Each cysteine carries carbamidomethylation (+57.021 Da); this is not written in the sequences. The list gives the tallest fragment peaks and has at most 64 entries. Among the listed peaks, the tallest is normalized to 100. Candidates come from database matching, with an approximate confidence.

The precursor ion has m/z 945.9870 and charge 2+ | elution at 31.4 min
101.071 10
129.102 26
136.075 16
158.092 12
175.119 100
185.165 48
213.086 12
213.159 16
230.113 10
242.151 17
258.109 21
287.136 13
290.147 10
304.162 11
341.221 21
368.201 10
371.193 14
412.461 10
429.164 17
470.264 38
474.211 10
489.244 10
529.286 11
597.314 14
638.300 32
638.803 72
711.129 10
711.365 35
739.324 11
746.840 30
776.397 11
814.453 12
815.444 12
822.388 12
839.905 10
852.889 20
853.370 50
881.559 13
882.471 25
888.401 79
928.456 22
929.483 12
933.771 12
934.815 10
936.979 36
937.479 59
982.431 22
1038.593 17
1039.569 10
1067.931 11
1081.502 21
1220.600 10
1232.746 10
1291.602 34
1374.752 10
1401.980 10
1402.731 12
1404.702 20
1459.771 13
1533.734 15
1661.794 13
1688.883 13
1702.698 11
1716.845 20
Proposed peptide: VIQEIARVENSYGQER
Est. probability: 0.99
Lower-ranked matches: none
PTMs: none
Calculated mass: 1889.9595 Da
Explained intensity: 56%
Residues whose order the peaks leave open: V1-I2, I5-R7, S11-Y12
Peak assignments:
101.071 10 imm. Q
129.102 26 ?
136.075 16 imm. Y
158.092 12 y1-NH3
175.119 100 y1
185.165 48 a2
213.086 12 ?
213.159 16 b2
230.113 10 internal QE-CO
242.151 17 internal IQ
258.109 21 internal QE
287.136 13 y2-NH3
290.147 10 ?
304.162 11 y2
341.221 21 b3
368.201 10 ?
371.193 14 internal IQE
412.461 10 ?
429.164 17 ?
470.264 38 b4
474.211 10 ?
489.244 10 y4
529.286 11 ?
597.314 14 ?
638.300 32 ?
638.803 72 ?
711.129 10 ?
711.365 35 y12(2+)
739.324 11 y6
746.840 30 ?
776.397 11 ?
814.453 12 ?
815.444 12 ?
822.388 12 ?
839.905 10 y14(2+)
852.889 20 ?
853.370 50 y7
881.559 13 ?
882.471 25 ?
888.401 79 ?
928.456 22 ?
929.483 12 ?
933.771 12 ?
934.815 10 ?
936.979 36 precursor-H2O(2+)
937.479 59 precursor-NH3(2+)
982.431 22 y8
1038.593 17 b9
1039.569 10 ?
1067.931 11 ?
1081.502 21 y9
1220.600 10 ?
1232.746 10 ?
1291.602 34 y11-NH3
1374.752 10 ?
1401.980 10 ?
1402.731 12 b12
1404.702 20 y12-NH3
1459.771 13 b13
1533.734 15 y13-NH3
1661.794 13 y14-NH3
1688.883 13 ?
1702.698 11 ?
1716.845 20 b15

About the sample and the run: Experimental condition: run type: standard. These are HCD spectra. No biological sample was used; the peptides were synthesised.